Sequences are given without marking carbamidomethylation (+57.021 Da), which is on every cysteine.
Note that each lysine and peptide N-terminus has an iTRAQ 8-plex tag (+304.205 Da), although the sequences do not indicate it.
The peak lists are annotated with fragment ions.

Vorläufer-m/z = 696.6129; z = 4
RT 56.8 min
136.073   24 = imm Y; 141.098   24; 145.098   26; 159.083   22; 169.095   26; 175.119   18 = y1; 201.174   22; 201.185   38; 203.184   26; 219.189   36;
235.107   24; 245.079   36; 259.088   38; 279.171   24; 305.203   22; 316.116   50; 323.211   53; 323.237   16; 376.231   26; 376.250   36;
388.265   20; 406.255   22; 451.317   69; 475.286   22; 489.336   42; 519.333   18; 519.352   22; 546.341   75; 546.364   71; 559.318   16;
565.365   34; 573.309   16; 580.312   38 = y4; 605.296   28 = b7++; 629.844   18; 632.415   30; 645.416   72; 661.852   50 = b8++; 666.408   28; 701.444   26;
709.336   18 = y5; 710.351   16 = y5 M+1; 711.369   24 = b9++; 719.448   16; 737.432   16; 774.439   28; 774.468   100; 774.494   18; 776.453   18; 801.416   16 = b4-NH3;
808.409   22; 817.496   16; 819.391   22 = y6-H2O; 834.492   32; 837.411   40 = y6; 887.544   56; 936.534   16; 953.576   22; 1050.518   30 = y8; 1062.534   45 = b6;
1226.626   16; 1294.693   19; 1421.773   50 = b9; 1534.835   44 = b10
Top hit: LRDEPM(ox)FLVLAQNVQEYLER
How sure: almost certain
Formula: C117[13C]7H199N32[15N]O37S; Bonds covered: 10 of 19; Neutral mass: 2782.422 Da; Order not shown by the fragments: L1-M6, A11-Q12, N13-V14, Y17-E19

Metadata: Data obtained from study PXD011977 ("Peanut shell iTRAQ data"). The specimen is from Arachis hypogaea. Recorded for this sample: run type: fraction series; material: shell; extract: high-pH reversed-phase peptide fraction; itraq channels: mixed treatment conditions. Protease used: trypsin. MS instrument: TripleTOF 5600.